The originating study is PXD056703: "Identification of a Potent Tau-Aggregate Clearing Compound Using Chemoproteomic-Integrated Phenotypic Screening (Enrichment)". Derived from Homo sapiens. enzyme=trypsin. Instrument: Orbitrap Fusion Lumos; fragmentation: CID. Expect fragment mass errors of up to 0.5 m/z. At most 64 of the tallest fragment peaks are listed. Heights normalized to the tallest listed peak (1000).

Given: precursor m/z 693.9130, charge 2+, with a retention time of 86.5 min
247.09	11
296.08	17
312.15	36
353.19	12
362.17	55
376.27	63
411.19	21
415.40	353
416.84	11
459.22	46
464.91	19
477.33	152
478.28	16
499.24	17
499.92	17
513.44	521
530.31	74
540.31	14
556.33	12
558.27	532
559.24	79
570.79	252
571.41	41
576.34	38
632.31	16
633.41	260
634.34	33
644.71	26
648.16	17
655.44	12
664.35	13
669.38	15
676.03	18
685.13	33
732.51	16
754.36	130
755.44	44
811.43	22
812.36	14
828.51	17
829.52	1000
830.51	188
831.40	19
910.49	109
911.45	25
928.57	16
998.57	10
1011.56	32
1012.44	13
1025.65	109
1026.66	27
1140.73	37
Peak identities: y1 +K[+229.1629] = 376.27; y2 +T = 477.33; y3 +V = 576.34; y4 +G = 633.41; y6 +PV = 829.52; y6(2+) = 415.40; y8 +PV = 1025.65; y8(2+) = 513.44; y9 +D = 1140.73; y9(2+) = 570.79; b3 +VFD = 362.17; b4 +P = 459.22; b5 +V = 558.27; b7 +PV = 754.36; b8 +G = 811.43; b9 +V = 910.49; b10 +T = 1011.56; a5 = 530.31; precursor-18(2+) = 685.13; y2 iso1 = 478.28; b5 iso1 = 559.24; y4 iso1 = 634.34; b7 iso1 = 755.44; b8 iso1 = 812.36; y6 iso1 = 830.51; b9 iso1 = 911.45; b10 iso1 = 1012.44; y8 iso1 = 1026.66
ID: VFDPVPVGVTK[+229.1629]
Posterior probability: 99%
Modified residues: a TMT 6/10/11-plex tag on K11; Bond coverage: 8 of 10; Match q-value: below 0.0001; From protein: ATP-dependent RNA helicase A (DHX9, Q08211); Residues: 698-708; Observed mass: 1385.811 Da; Residues the ladder does not order: V1-F2, P6-V7